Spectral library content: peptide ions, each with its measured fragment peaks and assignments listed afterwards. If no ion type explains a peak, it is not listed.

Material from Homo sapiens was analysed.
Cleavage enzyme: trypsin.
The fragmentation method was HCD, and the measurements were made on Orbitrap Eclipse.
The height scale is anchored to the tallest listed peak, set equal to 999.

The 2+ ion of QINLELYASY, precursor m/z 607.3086
136.08 999 Y immonium
159.08 78 int(AS)
182.08 793 y1
200.14 43 int(IN-CO)
207.11 36 int(YA-CO)
214.15 90 a2
228.13 125 int(IN)
235.11 47 int(YA)
242.15 76 b2
243.13 49 int(LE)
251.10 103 y2-H2O
269.11 594 y2
322.14 89 y3-H2O
339.17 148 b3-NH3
341.22 41 int(INL)
356.19 64 b3
357.18 123 int(NLE)
452.25 99 b4-NH3
469.28 58 b4
470.26 95 int(INLE)
580.30 157 b5-H2O
581.30 111 b5-NH3
598.32 213 b5
693.39 160 b6-H2O
711.40 265 b6
856.45 78 b7-H2O
857.44 40 b7-NH3
874.46 37 b7
P(correct): 99%

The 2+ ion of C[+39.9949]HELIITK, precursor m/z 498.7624
129.10 335 y1-H2O
130.09 250 y1-NH3
147.11 339 y1
187.14 61 int(IT-CO)
199.18 48 int(LI-CO)
215.14 37 int(IT)
227.18 59 int(LI)
230.15 102 y2-H2O
243.13 35 int(EL)
248.16 439 y2
253.07 381 a2
281.07 358 b2
356.22 55 int(ELI)
361.24 146 y3
382.12 67 a3
410.11 544 b3
427.26 60 y7++
474.33 79 y4
489.76 65 parent-H2O++
523.20 999 b4
587.41 142 y5
608.28 165 a5
636.28 520 b5
716.45 157 y6
749.36 61 b6
P(correct): 90%

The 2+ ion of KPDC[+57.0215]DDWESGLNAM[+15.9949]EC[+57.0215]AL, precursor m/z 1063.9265
133.04 313 C(cam) immonium
226.15 220 b2
363.17 465 y3
508.15 360 int(AM[+15.9949]EC[+57.0215])
639.25 249 y5
731.27 624 b6
744.80 286 b13++
917.35 448 b7
1046.39 748 b8
1133.43 301 b9
1303.52 999 b11
1417.58 518 b12
1488.62 538 b13
1489.62 573 b13 isotope
P(correct): 99%

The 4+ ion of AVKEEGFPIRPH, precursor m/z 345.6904
120.08 897 F immonium
143.12 288 a2
156.08 102 y1
310.19 760 y5++
316.11 89 int(EEG)
403.88 124 y10+++
404.22 126 y10+++ isotope
409.23 155 y3
522.31 268 y4
619.37 999 y5
P(correct): 99%